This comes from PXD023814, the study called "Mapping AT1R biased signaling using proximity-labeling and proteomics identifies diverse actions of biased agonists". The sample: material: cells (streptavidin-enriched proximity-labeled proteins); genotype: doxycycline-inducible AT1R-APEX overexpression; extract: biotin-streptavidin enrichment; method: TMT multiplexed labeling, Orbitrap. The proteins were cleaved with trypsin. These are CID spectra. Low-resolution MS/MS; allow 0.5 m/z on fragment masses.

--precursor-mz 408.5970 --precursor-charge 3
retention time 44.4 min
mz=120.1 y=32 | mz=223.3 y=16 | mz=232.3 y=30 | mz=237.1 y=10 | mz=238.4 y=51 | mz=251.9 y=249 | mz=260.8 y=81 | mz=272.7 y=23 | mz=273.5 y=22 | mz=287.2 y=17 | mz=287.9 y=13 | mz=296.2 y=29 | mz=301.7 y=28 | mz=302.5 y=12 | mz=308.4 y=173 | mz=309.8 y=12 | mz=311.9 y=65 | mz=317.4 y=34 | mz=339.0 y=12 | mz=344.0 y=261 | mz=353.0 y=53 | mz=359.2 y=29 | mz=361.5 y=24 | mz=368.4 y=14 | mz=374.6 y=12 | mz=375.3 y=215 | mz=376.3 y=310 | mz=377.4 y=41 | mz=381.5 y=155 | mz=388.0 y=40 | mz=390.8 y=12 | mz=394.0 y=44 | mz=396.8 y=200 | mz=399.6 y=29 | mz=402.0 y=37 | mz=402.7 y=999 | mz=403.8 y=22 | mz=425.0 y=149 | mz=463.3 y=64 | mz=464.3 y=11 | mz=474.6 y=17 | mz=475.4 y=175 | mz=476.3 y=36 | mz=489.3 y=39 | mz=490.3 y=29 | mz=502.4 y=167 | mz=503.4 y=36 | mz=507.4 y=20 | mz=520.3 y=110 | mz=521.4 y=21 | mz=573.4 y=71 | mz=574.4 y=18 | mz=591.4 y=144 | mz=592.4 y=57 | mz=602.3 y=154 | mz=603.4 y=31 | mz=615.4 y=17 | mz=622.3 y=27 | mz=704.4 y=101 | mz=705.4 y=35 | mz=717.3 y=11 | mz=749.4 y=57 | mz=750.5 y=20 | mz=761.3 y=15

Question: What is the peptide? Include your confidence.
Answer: (tmt)-FLTLGSK(tmt)
How sure: 0.99

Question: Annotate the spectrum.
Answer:
402.7,precursor-H2O^3
376.3,y1
344.0,b4-H2O^2
308.4,y4-H2O^2
502.4,y3-H2O
381.5,b5^2
425.0,b6^2
591.4,b3
520.3,y3
704.4,b4
260.8,y3^2
573.4,b3-H2O
463.3,y2
592.4,b3 iso1
705.4,b4 iso1
317.4,y4^2
120.1,Imm-F
521.4,y3 iso1
574.4,b3-H2O iso1
464.3,y2 iso1

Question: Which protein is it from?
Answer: Band 4.1-like protein 2 (EPB41L2, O43491), residues 508 to 514 (shared; other genes: 1).